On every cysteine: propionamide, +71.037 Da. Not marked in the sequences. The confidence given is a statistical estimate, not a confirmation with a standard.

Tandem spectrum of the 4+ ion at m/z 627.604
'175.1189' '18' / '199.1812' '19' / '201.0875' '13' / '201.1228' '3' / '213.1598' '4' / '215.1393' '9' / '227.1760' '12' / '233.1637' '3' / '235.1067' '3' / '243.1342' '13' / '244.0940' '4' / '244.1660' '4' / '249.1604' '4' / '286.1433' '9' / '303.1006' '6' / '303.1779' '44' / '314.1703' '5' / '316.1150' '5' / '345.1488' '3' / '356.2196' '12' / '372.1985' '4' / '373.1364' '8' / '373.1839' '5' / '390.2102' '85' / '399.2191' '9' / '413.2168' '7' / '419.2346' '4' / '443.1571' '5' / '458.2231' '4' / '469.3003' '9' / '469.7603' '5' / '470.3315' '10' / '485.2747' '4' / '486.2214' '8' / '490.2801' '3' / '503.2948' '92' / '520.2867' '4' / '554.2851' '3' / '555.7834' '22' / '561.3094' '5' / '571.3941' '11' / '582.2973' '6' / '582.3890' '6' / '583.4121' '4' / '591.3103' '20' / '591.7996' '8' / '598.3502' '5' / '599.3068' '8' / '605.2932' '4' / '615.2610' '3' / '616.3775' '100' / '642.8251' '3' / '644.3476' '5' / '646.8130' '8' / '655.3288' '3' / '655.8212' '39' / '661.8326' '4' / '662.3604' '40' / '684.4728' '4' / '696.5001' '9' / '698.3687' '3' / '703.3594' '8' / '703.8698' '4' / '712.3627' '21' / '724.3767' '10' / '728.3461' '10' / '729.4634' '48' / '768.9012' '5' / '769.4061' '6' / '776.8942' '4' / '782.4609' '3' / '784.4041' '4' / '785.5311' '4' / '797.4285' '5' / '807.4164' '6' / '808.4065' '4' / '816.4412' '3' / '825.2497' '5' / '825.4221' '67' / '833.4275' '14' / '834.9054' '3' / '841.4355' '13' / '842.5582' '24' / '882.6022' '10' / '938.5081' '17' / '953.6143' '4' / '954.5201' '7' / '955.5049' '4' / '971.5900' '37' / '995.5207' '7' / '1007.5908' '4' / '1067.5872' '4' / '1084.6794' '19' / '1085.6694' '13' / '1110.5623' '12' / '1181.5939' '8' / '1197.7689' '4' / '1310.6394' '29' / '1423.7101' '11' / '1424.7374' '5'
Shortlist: {"TPLHAAAYLGDAEIIELLILSGAR": "confident, 99%"}
Chemical formula: C114H187N29O34
Calculated mass: 2506.3795 Da
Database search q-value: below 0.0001
Protein: Serine/threonine-protein phosphatase 6 regulatory ankyrin repeat subunit A (ANKRD28, O15084)
Protein positions: 43-66
Observed mass: 2506.387 Da
Order not shown by the fragments: T1-A5, G22-A23
Labelled peaks: 175.1189 = y1+, 303.1779 = y3+, 390.2102 = y4+, 503.2948 = y5+, 616.3775 = y6+, 729.4634 = y7+, 842.5582 = y8+, 971.5900 = y9+, 1084.6794 = y10+, 1197.7689 = y11+, 520.2867 = b5+, 662.3604 = b7+, 825.4221 = b8+, 413.2168 = b8++, 938.5081 = b9+, 469.7603 = b9++, 995.5207 = b10+, 1110.5623 = b11+, 555.7834 = b11++, 1181.5939 = b12+, 591.3103 = b12++, 1310.6394 = b13+, 655.8212 = b13++, 1423.7101 = b14+, 712.3627 = b14++, 768.9012 = b15++, 833.4275 = b16++, 372.1985 = y4-H2O+, 373.1839 = y4-NH3+, 485.2747 = y5-H2O+, 644.3476 = b7-H2O+, 807.4164 = b8-H2O+, 582.2973 = b12-H2O++, 646.8130 = b13-H2O++, 703.3594 = b14-H2O++, 797.4285 = a8+, 199.1812 = int(II-CO), 201.0875 = int(AE), 201.1228 = int(LS), 215.1393 = int(EI-CO), 227.1760 = int(II), 235.1067 = int(AY), 243.1342 = int(EI), 244.0940 = int(GDA), 314.1703 = int(AEI), 316.1150 = int(DAE), 356.2196 = int(EII), 373.1364 = int(GDAE), 469.3003 = int(IIEL), 490.2801 = int(PLHAA), 769.4061 = b15++ isotope

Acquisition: Species of origin: Homo sapiens. The study examines how H3.3K27M oncohistones drive CREB5/ID1 expression to sustain stem-like states in diffuse intrinsic pontine glioma (DIPG) cells, and how CREB5 works with the chromatin remodeler BRG1. This dataset is an anti-Flag immunoprecipitation mass spectrometry experiment in DIPG cells, comparing a Flag-tagged bait with an empty vector control. The sample was digested using trypsin. Recorded with HCD fragmentation (instrument: Q Exactive HF).